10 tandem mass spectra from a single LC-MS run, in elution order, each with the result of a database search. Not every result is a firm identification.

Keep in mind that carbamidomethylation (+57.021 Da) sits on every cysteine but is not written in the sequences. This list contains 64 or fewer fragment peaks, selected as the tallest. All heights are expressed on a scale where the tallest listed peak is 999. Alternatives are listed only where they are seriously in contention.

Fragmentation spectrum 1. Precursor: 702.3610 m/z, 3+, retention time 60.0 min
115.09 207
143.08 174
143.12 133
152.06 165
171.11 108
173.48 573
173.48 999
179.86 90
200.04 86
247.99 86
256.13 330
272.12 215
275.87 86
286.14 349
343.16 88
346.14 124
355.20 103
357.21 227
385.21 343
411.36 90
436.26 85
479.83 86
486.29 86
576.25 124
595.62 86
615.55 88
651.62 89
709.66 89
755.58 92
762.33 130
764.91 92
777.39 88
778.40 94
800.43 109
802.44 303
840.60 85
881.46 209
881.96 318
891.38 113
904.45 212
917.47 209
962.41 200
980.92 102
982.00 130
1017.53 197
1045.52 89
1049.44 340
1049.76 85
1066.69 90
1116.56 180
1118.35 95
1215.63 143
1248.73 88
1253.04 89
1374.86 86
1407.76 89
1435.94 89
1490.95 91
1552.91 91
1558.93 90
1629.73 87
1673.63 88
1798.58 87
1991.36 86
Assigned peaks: nothing assigned
Possible peptides: no confident match

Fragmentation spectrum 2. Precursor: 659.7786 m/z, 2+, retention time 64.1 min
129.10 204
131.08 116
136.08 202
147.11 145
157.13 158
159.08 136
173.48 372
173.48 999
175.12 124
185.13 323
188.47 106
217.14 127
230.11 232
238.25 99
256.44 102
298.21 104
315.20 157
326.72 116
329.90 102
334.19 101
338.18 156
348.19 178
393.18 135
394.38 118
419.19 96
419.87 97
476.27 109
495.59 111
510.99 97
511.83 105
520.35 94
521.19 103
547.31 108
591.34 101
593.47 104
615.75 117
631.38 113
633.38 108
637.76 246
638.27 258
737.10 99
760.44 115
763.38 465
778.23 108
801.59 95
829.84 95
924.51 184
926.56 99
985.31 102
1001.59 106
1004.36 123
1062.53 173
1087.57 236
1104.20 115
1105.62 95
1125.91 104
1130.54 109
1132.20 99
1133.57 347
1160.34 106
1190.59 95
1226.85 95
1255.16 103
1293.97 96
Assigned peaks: nothing assigned
Possible peptides: unidentified
Part of the spectrum fits: LAAGELSEAELSK/2 at m/z 659.35, with y1 147.11, b2 185.13, y4 476.27, y5 547.31, y7 763.38, y10 1062.53, y11 1133.57

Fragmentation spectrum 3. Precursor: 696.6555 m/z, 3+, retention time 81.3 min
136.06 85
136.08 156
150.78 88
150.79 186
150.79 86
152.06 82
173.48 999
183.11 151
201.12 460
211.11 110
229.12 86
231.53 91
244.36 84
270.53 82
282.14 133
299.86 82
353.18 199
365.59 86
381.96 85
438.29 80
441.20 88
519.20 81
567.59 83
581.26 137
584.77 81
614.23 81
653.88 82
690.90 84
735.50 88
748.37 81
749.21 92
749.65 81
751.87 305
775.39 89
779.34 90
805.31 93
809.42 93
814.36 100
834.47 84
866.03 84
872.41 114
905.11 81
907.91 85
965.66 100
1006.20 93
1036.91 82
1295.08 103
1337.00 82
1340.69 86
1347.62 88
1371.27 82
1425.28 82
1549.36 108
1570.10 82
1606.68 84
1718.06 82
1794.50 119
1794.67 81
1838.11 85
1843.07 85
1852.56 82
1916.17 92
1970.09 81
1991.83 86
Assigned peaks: nothing assigned
Possible peptides: no confident match

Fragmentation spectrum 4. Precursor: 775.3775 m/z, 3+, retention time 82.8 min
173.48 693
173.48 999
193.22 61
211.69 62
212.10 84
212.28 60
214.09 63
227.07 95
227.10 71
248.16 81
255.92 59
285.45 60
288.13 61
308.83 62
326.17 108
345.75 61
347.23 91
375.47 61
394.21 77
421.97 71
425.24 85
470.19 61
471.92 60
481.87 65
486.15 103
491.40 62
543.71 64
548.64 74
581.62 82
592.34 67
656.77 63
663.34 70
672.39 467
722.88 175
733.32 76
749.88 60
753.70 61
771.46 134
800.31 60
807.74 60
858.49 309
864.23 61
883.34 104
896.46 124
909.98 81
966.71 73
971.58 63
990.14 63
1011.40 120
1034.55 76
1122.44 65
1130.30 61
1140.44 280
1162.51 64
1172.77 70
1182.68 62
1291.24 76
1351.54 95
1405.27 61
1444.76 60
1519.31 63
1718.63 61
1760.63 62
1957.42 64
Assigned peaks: nothing assigned
Possible peptides: unknown

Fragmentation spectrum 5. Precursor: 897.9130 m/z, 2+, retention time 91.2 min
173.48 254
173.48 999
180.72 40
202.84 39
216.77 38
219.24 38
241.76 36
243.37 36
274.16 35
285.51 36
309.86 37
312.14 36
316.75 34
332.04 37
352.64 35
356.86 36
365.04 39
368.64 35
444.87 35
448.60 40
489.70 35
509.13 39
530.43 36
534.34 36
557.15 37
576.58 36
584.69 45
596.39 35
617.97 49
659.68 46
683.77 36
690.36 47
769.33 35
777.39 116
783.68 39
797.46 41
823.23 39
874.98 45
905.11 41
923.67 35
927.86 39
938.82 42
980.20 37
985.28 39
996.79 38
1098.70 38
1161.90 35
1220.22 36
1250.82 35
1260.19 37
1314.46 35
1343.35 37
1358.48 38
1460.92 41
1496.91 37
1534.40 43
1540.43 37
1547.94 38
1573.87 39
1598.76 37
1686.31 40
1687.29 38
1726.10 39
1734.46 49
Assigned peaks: nothing assigned
Possible peptides: no confident match

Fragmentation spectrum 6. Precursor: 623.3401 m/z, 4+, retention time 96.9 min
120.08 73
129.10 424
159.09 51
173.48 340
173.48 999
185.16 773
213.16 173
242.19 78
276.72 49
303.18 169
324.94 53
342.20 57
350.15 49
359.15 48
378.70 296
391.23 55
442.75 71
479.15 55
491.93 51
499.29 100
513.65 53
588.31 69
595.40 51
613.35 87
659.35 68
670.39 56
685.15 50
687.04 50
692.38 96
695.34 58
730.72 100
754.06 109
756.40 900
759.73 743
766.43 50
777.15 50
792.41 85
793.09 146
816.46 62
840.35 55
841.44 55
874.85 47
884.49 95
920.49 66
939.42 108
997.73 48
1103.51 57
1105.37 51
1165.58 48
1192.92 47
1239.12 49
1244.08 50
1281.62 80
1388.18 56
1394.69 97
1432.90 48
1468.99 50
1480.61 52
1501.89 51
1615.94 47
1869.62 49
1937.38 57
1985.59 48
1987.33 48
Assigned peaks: nothing assigned
Possible peptides: no peptide assigned
Part of the spectrum fits: IVSDGTDNHLVLLDLKPAGIDGAR/4 at m/z 623.09, with b2 213.16, y3 303.18, y6 588.31, y7 659.35, y8 756.40, y9 884.49, b9 939.42

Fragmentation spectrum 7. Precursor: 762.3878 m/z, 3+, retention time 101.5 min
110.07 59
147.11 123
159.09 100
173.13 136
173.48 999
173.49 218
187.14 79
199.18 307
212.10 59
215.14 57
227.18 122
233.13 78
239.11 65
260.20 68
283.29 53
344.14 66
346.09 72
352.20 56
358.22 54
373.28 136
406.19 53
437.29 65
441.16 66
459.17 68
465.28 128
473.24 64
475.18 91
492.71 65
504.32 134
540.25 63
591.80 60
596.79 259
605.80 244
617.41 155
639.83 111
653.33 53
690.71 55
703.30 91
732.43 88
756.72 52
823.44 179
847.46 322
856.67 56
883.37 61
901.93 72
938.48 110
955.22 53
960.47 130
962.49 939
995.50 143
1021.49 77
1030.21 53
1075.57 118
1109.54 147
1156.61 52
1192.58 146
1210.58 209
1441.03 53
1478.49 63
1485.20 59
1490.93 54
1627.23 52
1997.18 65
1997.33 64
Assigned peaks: nothing assigned
Possible peptides: unidentified

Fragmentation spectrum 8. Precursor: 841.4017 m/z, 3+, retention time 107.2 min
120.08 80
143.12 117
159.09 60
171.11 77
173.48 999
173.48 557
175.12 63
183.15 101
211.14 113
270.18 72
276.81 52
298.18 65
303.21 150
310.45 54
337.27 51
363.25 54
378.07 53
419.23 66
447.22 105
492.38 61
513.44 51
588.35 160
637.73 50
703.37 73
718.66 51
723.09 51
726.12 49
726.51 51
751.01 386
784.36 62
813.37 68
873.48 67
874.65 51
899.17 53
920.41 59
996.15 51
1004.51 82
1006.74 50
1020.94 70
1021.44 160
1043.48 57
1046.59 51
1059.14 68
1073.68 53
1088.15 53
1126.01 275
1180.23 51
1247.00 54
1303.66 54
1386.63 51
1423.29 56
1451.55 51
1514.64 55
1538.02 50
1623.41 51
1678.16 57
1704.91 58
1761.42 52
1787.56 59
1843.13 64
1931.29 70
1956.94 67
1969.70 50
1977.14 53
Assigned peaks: nothing assigned
Possible peptides: no reliable match

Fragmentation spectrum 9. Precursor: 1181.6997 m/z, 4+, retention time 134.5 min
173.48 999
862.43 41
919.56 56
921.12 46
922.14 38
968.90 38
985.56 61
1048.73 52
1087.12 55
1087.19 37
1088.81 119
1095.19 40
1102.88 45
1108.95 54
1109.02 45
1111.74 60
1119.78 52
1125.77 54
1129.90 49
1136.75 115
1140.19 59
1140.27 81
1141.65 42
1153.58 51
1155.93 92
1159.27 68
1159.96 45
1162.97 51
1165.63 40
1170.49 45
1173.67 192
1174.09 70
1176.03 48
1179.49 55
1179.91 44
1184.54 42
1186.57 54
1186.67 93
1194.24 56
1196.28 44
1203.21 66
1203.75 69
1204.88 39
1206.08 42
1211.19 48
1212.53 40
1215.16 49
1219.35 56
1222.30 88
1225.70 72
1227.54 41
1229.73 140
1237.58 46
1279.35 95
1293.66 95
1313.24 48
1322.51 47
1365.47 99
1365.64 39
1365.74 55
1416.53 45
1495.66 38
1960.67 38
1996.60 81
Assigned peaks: nothing assigned
Possible peptides: unassigned

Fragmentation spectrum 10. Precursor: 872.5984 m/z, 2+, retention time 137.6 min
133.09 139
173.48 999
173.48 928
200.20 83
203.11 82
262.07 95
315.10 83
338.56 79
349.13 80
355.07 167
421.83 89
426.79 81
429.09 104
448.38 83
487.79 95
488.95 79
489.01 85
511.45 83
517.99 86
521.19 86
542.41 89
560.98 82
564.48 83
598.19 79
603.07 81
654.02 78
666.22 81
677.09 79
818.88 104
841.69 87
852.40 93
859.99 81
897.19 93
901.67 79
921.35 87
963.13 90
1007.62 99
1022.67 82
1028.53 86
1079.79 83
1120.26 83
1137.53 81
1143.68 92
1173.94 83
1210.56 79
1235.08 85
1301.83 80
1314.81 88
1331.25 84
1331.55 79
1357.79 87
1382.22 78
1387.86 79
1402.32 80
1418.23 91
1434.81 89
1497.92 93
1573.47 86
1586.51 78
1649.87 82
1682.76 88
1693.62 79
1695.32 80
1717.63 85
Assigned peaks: nothing assigned
Possible peptides: unknown

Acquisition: The sample is from Chlamydomonas reinhardtii. Sample conditions: material: soluble secretome of mating gametes; extract: SDS-PAGE gel slice, tryptic digest. Protease used: trypsin. Spectra were recorded on Orbitrap Fusion using HCD fragmentation.